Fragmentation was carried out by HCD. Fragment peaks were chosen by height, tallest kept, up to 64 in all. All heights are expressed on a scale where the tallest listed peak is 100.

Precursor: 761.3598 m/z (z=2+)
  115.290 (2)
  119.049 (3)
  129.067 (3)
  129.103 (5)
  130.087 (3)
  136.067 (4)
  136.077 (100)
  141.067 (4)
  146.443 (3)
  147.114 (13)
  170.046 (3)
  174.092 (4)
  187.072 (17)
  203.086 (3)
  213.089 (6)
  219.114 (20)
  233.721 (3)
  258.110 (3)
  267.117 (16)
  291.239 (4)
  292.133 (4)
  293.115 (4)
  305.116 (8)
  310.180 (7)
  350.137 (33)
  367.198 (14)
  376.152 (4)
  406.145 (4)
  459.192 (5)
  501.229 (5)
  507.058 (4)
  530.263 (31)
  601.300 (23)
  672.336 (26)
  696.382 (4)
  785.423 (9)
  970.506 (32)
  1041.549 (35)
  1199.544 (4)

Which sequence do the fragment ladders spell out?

The precursor is at m/z 761.3598, its charge is 2+, and its neutral mass is 1520.705 Da.

y series (read from the C-terminus; start 19.018, water plus a proton):
y1 147.114: +128.096 = K
y2 310.180: +163.066 = Y
y3 367.198: +57.018 = G
y4 530.263: +163.065 = Y
y5 601.300: +71.037 = A
y6 672.336: +71.036 = A
y7 785.423: +113.087 = L/I
y9 970.506: +185.083 = a gap, perhaps A + N, or G + Q
y10 1041.549: +71.043 = A
From: last y ion; to: whole peptide (MH+); difference: 480.16 = an unresolved gap

The b ions, taken from the N-terminus, build up from a proton (1.007):
b(n) 187.072: +186.065 = a gap, perhaps W, or A + D, or E + G
b(n) 350.137: +163.065 = Y

Joining the ladders at b 350.137 and y 1041.549: 131.03 = M

Together the steps give (186.065 Da)YMA(185.083 Da)LAAYGYK, with each open stretch written as its mass. L stands for leucine or isoleucine, which have the same mass.

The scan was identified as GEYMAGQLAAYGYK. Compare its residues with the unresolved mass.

The gap of 186.065 is GE, calculated 186.064.
The gap of 185.083 is GQ, calculated 185.080.
Its calculated mass is 1520.697 Da, and the precursor gives 1520.705.

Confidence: 0.99
Peaks accounted for: 129.067 (int. AG), 129.103 (y1-H2O+), 130.087 (y1-NH3+), 136.077 (immonium Y), 147.114 (y1+), 187.072 (b2+), 203.086 (int. MA), 292.133 (int. AYG), 293.115 (int. EY), 310.180 (y2+), 350.137 (b3+), 367.198 (y3+), 530.263 (y4+), 601.300 (y5+), 672.336 (y6+), 785.423 (y7+), 970.506 (y9+), 1041.549 (y10+)